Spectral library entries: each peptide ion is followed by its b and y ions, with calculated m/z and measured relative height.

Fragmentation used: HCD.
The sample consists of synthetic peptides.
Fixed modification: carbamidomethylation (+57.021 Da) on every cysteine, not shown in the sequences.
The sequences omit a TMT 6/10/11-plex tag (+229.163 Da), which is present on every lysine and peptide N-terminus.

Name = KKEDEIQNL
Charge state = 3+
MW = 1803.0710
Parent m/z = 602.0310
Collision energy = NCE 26
peak_mz RelativeIntensity Ion
132.102 100 y1
246.145 267 y2
374.203 83 y3
594.881 400 b4²⁺
659.403 200 b5²⁺
715.945 500 b6²⁺
779.974 1000 b7²⁺
836.995 267 b8²⁺

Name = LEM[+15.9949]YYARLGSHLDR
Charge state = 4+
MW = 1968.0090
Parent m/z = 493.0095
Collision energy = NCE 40
peak_mz RelativeIntensity Ion
175.119 890 y1
270.648 160 y4²⁺
290.146 240 y2
314.164 20 y5²⁺
342.675 20 y6²⁺
343.254 550 b1
396.548 20 y10³⁺
399.217 40 y7²⁺
403.230 580 y3
450.902 10 y11³⁺
472.297 1000 b2
477.267 100 y8²⁺
512.786 360 y9²⁺
540.289 100 y4
586.802 30 b7²⁺
594.318 470 y10²⁺
619.332 180 b3
627.321 60 y5
671.855 20 b9²⁺
675.849 180 y11²⁺
684.342 200 y6
715.371 20 b10²⁺
782.396 110 b4
797.426 170 y7
953.528 20 y8

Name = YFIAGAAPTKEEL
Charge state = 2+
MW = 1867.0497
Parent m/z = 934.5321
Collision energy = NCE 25
peak_mz RelativeIntensity Ion
393.234 720 b1
473.276 20 y6²⁺
540.302 690 b2
653.386 850 b3
724.423 730 b4
739.942 260 b10²⁺
747.445 70 y4
781.445 240 b5
804.464 390 b11²⁺
848.493 40 y5
852.482 500 b6
868.985 660 b12²⁺
923.519 740 b7
945.545 1000 y6
1016.583 360 y7
1087.620 130 y8
1144.641 410 y9
1215.678 440 y10
1328.762 150 y11
1475.831 130 y12

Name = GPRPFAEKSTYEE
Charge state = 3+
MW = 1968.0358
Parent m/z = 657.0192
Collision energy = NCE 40
peak_mz RelativeIntensity Ion
148.060 462 y1
270.676 1000 b3²⁺
277.103 135 y2
287.192 807 b1
392.737 96 b5²⁺
428.256 135 b6²⁺
440.166 115 y3
492.777 596 b7²⁺
540.346 250 b3
671.406 96 b8²⁺
714.922 115 b9²⁺
765.446 269 b10²⁺
841.933 481 y12²⁺
846.977 96 b11²⁺
984.546 385 b7
985.504 423 y6
1114.547 135 y7
1185.584 173 y8
1429.705 135 y10

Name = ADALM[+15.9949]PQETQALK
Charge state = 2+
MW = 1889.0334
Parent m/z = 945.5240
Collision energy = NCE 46
peak_mz RelativeIntensity Ion
301.207 140 b1
376.276 230 y1
416.234 1000 b2
487.271 540 b3
489.360 110 y2
560.397 80 y3
600.355 280 b4
688.456 40 y4
747.391 20 b5
789.503 30 y5
918.546 10 y6
1143.657 10 y8

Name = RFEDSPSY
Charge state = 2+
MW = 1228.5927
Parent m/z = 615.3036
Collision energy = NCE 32
peak_mz RelativeIntensity Ion
182.081 80 y1
269.113 70 y2
366.166 190 y3
386.271 40 b1
389.208 1000 b4²⁺
432.724 250 b5²⁺
453.198 70 y4
481.251 180 b6²⁺
524.767 300 b7²⁺
662.382 30 b3
777.409 330 b4
864.441 160 b5
1048.526 70 b7

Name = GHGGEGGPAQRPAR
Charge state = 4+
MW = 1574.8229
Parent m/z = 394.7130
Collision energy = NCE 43
peak_mz RelativeIntensity Ion
172.108 20 y3²⁺
175.119 320 y1
212.629 1000 b2²⁺
241.140 300 b3²⁺
246.156 40 y2
265.824 40 y7³⁺
269.650 200 b4²⁺
287.192 420 b1
314.188 40 y5²⁺
334.172 50 b5²⁺
343.209 330 y3
349.706 90 y6²⁺
362.682 170 b6²⁺
391.193 130 b7²⁺
398.233 90 y7²⁺
424.251 120 b2
426.744 60 y8²⁺
439.720 10 b8²⁺
455.254 220 y9²⁺
481.272 80 b3
519.776 30 y10²⁺
538.294 50 b4
548.286 20 y11²⁺
576.797 50 y12²⁺
781.379 20 b7

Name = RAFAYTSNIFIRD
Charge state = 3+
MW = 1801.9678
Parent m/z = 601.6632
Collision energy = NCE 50
peak_mz RelativeIntensity Ion
193.639 1000 b1²⁺
229.158 380 b2²⁺
290.146 580 y2
302.692 320 b3²⁺
338.211 490 b4²⁺
386.271 310 b1
403.230 400 y3
419.742 490 b5²⁺
457.308 170 b2
470.266 430 b6²⁺
513.782 380 b7²⁺
550.298 700 y4
570.804 710 b8²⁺
604.377 560 b3
663.382 270 y5
675.414 410 b4
777.425 160 y6
838.477 100 b5
864.457 340 y7
965.505 190 y8
1140.600 180 b8

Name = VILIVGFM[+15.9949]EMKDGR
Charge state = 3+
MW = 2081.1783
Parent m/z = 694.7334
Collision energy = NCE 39
peak_mz RelativeIntensity Ion
175.119 110 y1
232.140 1000 y2
329.239 400 b1
347.167 40 y3
352.716 50 y4²⁺
442.323 270 b2
555.407 400 b3
668.491 400 b4
707.855 30 y10²⁺
764.397 30 y11²⁺
767.559 150 b5
820.939 40 y12²⁺
824.581 170 b6
877.481 70 y13²⁺
926.030 80 b12²⁺
954.541 20 b13²⁺
971.649 50 b7

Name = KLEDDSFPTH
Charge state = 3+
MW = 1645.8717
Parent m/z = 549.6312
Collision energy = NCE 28
peak_mz RelativeIntensity Ion
156.077 1000 y1
257.124 50 y2
294.218 20 b1²⁺
350.760 20 b2²⁺
354.177 220 y3
415.281 50 b3²⁺
472.794 140 b4²⁺
530.308 380 b5²⁺
573.824 390 b6²⁺
588.278 30 y5
647.358 630 b7²⁺
695.885 80 b8²⁺
703.305 10 y6
746.408 340 b9²⁺
1146.641 10 b6
1293.709 20 b7

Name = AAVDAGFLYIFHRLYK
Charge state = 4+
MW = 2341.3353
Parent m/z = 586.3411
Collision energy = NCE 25
peak_mz RelativeIntensity Ion
301.207 40 b1
315.866 20 y5³⁺
364.889 30 y6³⁺
372.244 170 b2
376.276 130 y1
402.583 30 y7³⁺
404.766 100 y4²⁺
456.938 160 y8³⁺
471.313 200 b3
473.295 250 y5²⁺
494.633 110 y9³⁺
539.339 60 y2
543.655 40 y10³⁺
546.829 1000 y6²⁺
562.662 40 y11³⁺
586.340 670 b4

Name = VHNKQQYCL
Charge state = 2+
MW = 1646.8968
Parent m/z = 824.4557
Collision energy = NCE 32
peak_mz RelativeIntensity Ion
292.133 110 y2
329.239 630 b1
455.196 50 y3
466.298 280 b2
469.303 180 b4²⁺
533.332 340 b5²⁺
580.340 110 b3
583.254 20 y4
597.361 1000 b6²⁺
660.340 380 y8²⁺
678.893 830 b7²⁺
758.908 580 b8²⁺
937.598 70 b4
1065.657 60 b5
1068.571 110 y6
1182.614 180 y7
1193.715 30 b6
1319.673 310 y8
1356.779 20 b7